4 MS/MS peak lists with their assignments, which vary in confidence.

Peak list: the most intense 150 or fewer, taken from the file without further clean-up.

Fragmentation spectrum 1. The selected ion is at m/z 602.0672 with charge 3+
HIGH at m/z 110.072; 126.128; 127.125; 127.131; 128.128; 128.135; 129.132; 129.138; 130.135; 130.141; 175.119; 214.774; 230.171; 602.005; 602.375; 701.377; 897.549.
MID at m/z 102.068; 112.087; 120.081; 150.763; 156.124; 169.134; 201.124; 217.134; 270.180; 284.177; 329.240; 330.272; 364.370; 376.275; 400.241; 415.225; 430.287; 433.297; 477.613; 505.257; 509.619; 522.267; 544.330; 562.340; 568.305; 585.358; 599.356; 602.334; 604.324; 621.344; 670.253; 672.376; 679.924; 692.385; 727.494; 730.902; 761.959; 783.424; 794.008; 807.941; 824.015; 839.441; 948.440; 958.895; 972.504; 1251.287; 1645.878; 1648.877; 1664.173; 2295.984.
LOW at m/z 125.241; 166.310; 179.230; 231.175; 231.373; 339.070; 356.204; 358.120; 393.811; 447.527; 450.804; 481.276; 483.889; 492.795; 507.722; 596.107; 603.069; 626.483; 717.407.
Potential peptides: no reliable match

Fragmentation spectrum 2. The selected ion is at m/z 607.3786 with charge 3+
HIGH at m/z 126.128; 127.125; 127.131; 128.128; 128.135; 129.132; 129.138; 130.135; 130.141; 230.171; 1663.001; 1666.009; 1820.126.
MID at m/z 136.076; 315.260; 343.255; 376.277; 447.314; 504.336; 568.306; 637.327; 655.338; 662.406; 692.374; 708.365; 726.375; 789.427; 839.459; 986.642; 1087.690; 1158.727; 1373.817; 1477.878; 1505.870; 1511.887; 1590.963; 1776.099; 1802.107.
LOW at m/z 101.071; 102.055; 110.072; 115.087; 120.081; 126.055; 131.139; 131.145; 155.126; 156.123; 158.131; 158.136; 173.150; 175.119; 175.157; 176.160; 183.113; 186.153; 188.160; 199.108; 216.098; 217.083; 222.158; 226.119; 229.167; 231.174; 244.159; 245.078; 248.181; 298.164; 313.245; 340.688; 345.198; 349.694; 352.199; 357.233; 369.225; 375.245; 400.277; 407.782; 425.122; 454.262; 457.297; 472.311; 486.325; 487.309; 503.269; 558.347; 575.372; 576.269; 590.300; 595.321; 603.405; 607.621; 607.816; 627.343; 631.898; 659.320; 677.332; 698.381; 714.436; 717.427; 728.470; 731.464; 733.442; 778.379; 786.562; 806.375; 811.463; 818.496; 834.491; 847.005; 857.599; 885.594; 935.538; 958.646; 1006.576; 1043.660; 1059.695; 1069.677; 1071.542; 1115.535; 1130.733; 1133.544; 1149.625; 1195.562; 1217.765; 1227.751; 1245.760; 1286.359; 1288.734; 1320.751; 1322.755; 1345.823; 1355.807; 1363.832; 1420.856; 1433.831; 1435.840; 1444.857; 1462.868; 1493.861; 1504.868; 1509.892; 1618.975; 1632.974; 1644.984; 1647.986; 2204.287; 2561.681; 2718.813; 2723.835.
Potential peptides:
  (tmt)-K(tmt)RAATTLDEK(tmt), 0.55
Annotation: imm E 102.055, tag reporter 126.128, tag reporter 127.125, tag reporter 127.131, tag reporter 128.128, tag reporter 128.135, tag reporter 129.132, tag reporter 129.138, tag reporter 130.135, tag reporter 130.141, tag reporter 131.139, tag reporter 131.145, whole tag 230.171, whole tag 13C 231.174, y2-H2O(2+) 244.159, y1 376.277, b3(2+) 407.782, y2-H2O 487.309, y4 733.442, a3 786.562, y5 834.491, b4 885.594, y6 935.538, b5 986.642, y7 1006.576, b6-H2O 1069.677, b6 1087.690, b9 1444.857, prec 1820.126

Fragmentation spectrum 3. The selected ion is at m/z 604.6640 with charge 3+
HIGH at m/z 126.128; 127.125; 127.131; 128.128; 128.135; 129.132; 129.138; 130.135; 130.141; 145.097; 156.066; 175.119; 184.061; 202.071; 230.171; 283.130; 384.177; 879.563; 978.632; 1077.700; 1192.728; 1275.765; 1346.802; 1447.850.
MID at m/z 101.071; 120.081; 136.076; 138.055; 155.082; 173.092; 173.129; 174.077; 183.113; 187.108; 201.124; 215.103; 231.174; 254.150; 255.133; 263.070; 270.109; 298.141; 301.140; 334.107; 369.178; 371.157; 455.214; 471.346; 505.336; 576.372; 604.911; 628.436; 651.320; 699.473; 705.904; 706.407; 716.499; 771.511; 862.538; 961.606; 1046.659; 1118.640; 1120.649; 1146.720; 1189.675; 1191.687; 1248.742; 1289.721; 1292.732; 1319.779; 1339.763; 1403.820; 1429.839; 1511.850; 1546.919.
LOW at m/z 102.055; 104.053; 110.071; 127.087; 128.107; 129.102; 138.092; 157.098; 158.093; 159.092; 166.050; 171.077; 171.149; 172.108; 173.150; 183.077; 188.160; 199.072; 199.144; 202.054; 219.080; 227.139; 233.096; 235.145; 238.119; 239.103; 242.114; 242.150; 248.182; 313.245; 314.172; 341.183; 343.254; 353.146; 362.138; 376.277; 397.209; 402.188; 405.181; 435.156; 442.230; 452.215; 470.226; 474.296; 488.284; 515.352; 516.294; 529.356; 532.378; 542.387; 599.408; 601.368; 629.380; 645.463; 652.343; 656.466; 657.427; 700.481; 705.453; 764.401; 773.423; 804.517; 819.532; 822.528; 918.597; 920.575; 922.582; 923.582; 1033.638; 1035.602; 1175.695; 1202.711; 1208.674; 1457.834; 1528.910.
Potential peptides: none found

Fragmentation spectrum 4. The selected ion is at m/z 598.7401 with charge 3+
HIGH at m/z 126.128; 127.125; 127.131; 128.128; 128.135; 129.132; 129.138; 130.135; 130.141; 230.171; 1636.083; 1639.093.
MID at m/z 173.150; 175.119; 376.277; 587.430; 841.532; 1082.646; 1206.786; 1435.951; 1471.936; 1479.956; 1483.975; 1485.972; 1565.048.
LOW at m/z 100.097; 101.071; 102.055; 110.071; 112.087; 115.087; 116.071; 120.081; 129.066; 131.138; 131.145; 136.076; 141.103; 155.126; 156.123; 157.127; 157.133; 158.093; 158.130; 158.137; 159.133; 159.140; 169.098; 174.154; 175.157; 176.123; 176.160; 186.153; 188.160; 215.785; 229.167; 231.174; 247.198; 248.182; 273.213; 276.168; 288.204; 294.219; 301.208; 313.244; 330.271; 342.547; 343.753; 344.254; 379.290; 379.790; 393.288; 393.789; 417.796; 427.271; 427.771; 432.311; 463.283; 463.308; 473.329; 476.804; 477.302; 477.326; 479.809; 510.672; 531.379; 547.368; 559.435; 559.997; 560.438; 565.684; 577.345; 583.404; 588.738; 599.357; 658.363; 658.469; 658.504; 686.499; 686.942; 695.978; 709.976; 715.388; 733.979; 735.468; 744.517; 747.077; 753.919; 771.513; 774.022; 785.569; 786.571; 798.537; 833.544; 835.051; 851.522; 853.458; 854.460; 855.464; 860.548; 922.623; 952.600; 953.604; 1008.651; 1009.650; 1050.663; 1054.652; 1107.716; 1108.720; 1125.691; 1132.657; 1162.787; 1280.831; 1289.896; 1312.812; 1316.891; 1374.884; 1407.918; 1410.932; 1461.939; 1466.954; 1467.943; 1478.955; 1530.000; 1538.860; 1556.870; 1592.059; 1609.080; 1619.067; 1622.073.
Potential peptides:
  (tmt)-K(tmt)VVSSK(tmt)TK(tmt) isolated at M+1, 0.45
  (tmt)-K(tmt)VDLFK(tmt)K(tmt), 0.05
More than one sequence is compatible with the scan.
Annotation, assuming the first: tag reporter 126.128, tag reporter 127.125, tag reporter 127.131, tag reporter 128.128, tag reporter 128.135, tag reporter 129.132, tag reporter 129.138, tag reporter 130.135, tag reporter 130.141, tag reporter 131.138, tag reporter 131.145, whole tag 230.171, whole tag 13C 231.174, b1(2+) 294.219, b2(2+) 343.753, b2(2+) 13C 344.254, y1 376.277, b3(2+) 393.288, b3(2+) 13C 393.789, y3(2+) 417.796, y2 477.326, a1 559.435, a1 13C 560.438, b1 587.430, a2 658.504, b2 686.499, b3 785.569, b3 13C 786.571, y5 1008.651, y5 13C 1009.650, y6 1107.716, y6 13C 1108.720, y7 1206.786, b6 1316.891

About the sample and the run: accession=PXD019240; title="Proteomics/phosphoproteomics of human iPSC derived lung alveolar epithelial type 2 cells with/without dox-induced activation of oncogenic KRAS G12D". Origin (species): Homo sapiens. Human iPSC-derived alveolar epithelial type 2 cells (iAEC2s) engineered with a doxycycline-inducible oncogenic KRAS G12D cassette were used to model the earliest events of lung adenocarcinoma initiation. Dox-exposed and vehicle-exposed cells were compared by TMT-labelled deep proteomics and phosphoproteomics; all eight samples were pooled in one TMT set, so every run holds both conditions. Enzyme: trypsin. Spectra from Q Exactive HF-X. Note that fragments of known charge are reported as if singly charged.